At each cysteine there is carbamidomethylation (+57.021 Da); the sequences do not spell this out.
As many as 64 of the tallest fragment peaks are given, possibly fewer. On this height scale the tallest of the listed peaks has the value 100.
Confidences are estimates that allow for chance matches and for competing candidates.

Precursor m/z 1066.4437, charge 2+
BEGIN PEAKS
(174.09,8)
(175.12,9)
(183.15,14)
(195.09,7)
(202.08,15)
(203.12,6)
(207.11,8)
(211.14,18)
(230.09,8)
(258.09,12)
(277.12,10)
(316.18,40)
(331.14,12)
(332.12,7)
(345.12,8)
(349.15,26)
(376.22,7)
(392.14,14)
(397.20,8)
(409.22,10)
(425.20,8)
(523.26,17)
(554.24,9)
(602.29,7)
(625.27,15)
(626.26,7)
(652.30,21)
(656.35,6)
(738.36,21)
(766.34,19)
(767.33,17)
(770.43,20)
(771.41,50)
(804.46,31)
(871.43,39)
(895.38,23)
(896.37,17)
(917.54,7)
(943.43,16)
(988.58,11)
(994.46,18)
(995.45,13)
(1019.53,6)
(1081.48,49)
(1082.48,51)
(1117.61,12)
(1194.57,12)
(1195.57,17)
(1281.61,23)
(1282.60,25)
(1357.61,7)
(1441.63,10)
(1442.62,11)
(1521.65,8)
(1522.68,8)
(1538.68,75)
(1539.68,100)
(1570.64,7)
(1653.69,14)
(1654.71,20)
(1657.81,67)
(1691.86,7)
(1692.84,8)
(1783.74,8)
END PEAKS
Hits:
  NSFEDPCSLSVEN[+0.9840]ENYAR | strong
Mods: deamidation on N13
Calculated monoisotopic mass: 2130.8800 Da
Mass error: -3.4 ppm
Explained intensity: 37%
Backbone bonds with an ion: 15 of 17
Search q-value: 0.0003
Residues the ladder does not order: N1-S2, Y16-A17
Peak annotations:
174.09: a2
175.12: y1
202.08: b2
331.14: b3-H2O
332.12: b3-NH3
345.12: int PCS
349.15: b3
392.14: int FED
409.22: y3
523.26: y4
652.30: y5
767.33: y6
896.37: y7
995.45: y8
1082.48: y9
1195.57: y10
1282.60: y11
1442.62: y12
1521.65: y13-H2O
1522.68: y13-NH3
1539.68: y13
1654.71: y14
1783.74: y15

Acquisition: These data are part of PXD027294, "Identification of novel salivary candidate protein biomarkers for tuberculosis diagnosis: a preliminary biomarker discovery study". In terms of species, the sample is from Homo sapiens. Conditions of this sample: material: saliva. Proteolysis: trypsin. Instrument used: Q Exactive. Fragmentation used: HCD.